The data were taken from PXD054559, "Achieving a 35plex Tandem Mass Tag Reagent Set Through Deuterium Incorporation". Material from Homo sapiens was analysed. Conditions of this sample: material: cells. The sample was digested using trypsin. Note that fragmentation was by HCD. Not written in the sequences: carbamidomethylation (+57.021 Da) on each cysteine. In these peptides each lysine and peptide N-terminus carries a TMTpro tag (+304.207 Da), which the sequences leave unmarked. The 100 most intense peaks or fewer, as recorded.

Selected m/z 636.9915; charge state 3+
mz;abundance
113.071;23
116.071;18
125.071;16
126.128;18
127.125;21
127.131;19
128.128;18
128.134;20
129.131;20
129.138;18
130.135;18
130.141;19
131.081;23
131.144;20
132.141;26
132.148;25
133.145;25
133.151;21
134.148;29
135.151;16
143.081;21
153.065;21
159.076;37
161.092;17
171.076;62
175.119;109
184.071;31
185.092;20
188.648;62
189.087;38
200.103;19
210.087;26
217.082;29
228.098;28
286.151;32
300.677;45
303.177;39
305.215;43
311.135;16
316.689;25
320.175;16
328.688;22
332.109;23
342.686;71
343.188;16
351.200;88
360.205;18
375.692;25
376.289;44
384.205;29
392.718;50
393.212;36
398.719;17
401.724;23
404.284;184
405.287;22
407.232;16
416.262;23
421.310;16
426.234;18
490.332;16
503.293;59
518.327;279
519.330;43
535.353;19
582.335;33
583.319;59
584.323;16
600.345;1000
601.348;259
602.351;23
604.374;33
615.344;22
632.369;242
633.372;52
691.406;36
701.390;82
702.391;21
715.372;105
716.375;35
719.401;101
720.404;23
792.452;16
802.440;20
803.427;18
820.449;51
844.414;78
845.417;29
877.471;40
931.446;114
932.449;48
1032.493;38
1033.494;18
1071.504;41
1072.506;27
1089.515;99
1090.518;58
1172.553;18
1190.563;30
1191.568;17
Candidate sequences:
- VNNSTGTSEDPSLQR | 99%
Bonds covered: 14 of 14 | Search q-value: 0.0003 | Observed mass: 1907.953 Da | Order not shown by the fragments: none
Peak identities: 126.128: reporter ion, 127.125: reporter ion, 127.131: reporter ion, 128.128: reporter ion, 128.134: reporter ion, 129.131: reporter ion, 129.138: reporter ion, 130.135: reporter ion, 130.141: reporter ion, 131.081: int TG-CO, 131.144: reporter ion, 132.141: reporter ion, 132.148: reporter ion, 133.145: reporter ion, 133.151: reporter ion, 134.148: reporter ion, 135.151: reporter ion, 159.076: int TG, 161.092: int ST-CO, 171.076: int ST-H2O, 175.119: y1, 185.092: int PS, 189.087: int ST, 217.082: int SE, 286.151: y2-NH3, 300.677: y5^2, 303.177: y2, 305.215: whole tag, 332.109: int SED, 376.289: a1, 404.284: b1, 405.287: b1 M+1, 416.262: y3, 426.234: int PSLQ, 490.332: a2, 503.293: y4, 518.327: b2, 519.330: b2 M+1, 582.335: y5-H2O, 583.319: y5-NH3, 584.323: y5-NH3 M+1, 600.345: y5, 601.348: y5 M+1, 602.351: y5 M+2, 604.374: a3, 615.344: b3-NH3, 632.369: b3, 633.372: b3 M+1, 691.406: a4, 701.390: b4-H2O, 702.391: b4-H2O M+1, 715.372: y6, 716.375: y6 M+1, 719.401: b4, 720.404: b4 M+1, 792.452: a5, 802.440: b5-H2O, 803.427: b5-NH3, 820.449: b5, 844.414: y7, 845.417: y7 M+1, 877.471: b6, 931.446: y8, 932.449: y8 M+1, 1032.493: y9, 1033.494: y9 M+1, 1071.504: y10-H2O, 1072.506: y10-H2O M+1, 1089.515: y10, 1090.518: y10 M+1, 1172.553: y11-H2O, 1190.563: y11, 1191.568: y11 M+1